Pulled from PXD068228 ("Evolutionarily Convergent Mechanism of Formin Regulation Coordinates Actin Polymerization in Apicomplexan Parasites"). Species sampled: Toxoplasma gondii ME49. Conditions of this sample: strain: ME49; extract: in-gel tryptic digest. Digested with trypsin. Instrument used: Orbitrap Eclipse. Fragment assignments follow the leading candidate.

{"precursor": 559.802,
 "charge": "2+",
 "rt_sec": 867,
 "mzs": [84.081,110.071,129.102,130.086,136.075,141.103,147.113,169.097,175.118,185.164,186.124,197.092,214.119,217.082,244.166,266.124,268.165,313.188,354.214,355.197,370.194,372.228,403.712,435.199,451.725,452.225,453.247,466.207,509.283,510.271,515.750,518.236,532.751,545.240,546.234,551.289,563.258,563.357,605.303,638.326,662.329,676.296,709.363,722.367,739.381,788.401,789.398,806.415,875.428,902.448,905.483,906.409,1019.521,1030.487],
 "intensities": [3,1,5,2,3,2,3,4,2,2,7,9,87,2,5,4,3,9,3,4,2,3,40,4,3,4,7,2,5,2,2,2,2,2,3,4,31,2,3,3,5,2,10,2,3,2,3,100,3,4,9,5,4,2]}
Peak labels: 147.113 y1 | 244.166 y2 | 372.228 y3 | 509.283 y4 | 638.326 y5 | 709.363 y6 | 806.415 y7 | 403.712 y7++ | 905.483 y8 | 453.247 y8++ | 1019.521 y9 | 510.271 y9++ | 214.119 b2 | 313.188 b3 | 875.428 b8 | 129.102 y1-H2O | 130.086 y1-NH3 | 354.214 y3-H2O | 355.197 y3-NH3 | 788.401 y7-H2O | 789.398 y7-NH3 | 197.092 b2-NH3 | 186.124 a2 | 551.289 precursor-NH3++ | 141.103 internal PA-CO | 169.097 internal PA | 266.124 internal HQ | 268.165 internal VPA | 435.199 internal PAEH | 466.207 internal AEHQ | 563.258 internal PAEHQ | 84.081 imm. K-NH3 | 110.071 imm. H
Proposed peptide: VNVPAEHQPK
Chance of being right: 99%
Other possibilities: nothing close
Mods: none; Share of listed intensity explained: 87%; Cleavages seen: 9 of 9; Source protein: Strictosidine synthase subfamily protein (TGME49_289580, S8F003); Neutral mass: 1117.589 Da